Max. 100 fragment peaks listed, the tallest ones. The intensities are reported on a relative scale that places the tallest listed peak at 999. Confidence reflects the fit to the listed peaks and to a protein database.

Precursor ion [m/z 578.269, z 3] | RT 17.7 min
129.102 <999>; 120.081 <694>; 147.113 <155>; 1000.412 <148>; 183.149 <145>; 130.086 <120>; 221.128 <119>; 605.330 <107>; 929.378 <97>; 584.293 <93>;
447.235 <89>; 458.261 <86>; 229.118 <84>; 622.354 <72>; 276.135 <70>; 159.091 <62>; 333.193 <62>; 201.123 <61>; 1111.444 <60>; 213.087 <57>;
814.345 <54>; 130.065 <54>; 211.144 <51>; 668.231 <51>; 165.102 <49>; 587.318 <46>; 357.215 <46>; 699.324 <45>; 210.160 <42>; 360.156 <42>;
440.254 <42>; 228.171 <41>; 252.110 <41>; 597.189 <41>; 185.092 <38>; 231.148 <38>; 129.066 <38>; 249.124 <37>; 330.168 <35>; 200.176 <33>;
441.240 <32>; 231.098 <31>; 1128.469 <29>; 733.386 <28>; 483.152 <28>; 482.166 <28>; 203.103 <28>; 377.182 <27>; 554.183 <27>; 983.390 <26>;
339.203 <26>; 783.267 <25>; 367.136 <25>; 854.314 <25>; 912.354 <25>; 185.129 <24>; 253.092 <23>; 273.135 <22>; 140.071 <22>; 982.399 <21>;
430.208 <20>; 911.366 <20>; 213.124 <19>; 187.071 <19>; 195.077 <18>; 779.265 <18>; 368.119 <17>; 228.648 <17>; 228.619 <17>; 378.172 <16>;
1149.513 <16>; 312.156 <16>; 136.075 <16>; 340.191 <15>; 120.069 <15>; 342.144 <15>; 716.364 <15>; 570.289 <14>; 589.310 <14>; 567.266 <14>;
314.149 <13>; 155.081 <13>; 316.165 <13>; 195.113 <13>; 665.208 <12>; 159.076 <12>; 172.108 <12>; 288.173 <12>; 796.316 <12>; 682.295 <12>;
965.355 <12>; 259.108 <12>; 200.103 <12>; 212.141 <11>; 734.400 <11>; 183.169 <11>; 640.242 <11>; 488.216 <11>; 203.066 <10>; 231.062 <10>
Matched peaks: 129.102 = y1-18, 120.081 = F immonium, 147.113 = y1, 1000.412 = y8, 130.086 = y1-17, 221.128 = int. TF-28, 605.330 = b5, 929.378 = y7, 584.293 = y4, 447.235 = y3, 458.261 = b4, 229.118 = int. VE, 276.135 = int. FQ, 159.091 = W immonium, 333.193 = y2, 201.123 = int. VE-28, 1111.444 = y9-17, 213.087 = int. ET-18, 814.345 = y6, 211.144 = b2-17, 587.318 = b5-18, 357.215 = b3, 699.324 = y5, 210.160 = b2-18, 440.254 = b4-18, 228.171 = b2, 252.110 = int. HN, 249.124 = int. TF, 330.168 = int. VET, 200.176 = a2, 441.240 = b4-17, 231.098 = int. ET, 1128.469 = y9, 733.386 = b6, 482.166 = int. DDHN, 203.103 = int. ET-28, 377.182 = int. TFQ, 983.390 = y8-17, 339.203 = b3-18, 367.136 = int. DHN, 912.354 = y7-17, 253.092 = int. DH, 982.399 = y8-18, 430.208 = y3-17, 911.366 = y7-18, 187.071 = int. AD, 368.119 = int. DDH, 1149.513 = b10, 312.156 = int. VET-18, 340.191 = b3-17, 716.364 = b6-17, 567.266 = y4-17, 316.165 = y2-17, 159.076 = int. AD-28, 172.108 = int. QA-28, 682.295 = y5-17, 200.103 = int. QA, 203.066 = int. DD-28, 231.062 = int. DD
Putative peptide: KVETFQADDDHNWK
Probability: 99%
Modified residues: none
Elemental formula: C76H109N21O26
Calculated monoisotopic mass: 1731.7853 Da
Matched intensity: 80%
Cleavages seen: 12 of 13
Protein: Meprin A subunit (MEP1A, A0A8V0XT72)
Residues: 383-396

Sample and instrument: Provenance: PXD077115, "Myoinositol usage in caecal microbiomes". The sample under study is from Gallus gallus. Experimental condition: material: enrichment culture cell pellet from caecal digesta; treatment: 13C-labelled myo-inositol, 1 mM; dose: 1 mM; time: 8 hour incubation; medium: anaerobic minimal medium, 39 °C. Protease: trypsin. Which instrument and fragmentation? Q Exactive HF and HCD.